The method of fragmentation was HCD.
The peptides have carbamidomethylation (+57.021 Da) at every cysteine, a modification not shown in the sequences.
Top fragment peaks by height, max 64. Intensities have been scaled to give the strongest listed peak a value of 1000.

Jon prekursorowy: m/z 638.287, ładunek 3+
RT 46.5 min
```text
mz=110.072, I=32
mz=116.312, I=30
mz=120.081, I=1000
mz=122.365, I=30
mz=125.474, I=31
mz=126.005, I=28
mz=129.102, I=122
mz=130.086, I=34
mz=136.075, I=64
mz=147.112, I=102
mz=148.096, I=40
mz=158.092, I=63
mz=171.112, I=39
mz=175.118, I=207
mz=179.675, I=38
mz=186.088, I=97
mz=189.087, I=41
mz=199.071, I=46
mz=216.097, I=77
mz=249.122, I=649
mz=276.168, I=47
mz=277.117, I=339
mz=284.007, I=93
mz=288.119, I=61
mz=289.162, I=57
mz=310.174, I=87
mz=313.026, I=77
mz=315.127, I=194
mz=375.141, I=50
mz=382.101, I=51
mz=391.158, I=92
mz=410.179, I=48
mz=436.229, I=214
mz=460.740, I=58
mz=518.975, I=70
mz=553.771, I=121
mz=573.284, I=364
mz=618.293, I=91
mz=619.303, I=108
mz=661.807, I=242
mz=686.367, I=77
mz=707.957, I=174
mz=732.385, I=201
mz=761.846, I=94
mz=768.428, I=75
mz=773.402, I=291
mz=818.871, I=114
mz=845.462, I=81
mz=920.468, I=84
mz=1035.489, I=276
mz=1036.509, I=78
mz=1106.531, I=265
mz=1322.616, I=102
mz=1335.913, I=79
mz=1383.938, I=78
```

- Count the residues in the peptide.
  It contains 16 residues.

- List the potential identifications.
  1. FENAESEADFSIHFNR (confident, 99%)

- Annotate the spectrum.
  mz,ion
110.072,imm H
120.081,imm F
158.092,y1-NH3
175.118,y1
186.088,int NA
249.122,a2
277.117,b2
288.119,int AES
289.162,y2
315.127,int ENA
391.158,b3
436.229,y3
460.740,y7++
553.771,y9++
573.284,y4
618.293,y10++
661.807,y11++
686.367,y5
761.846,y13++
773.402,y6
818.871,y14++
920.468,y7
1035.489,y8
1106.531,y9
1322.616,y11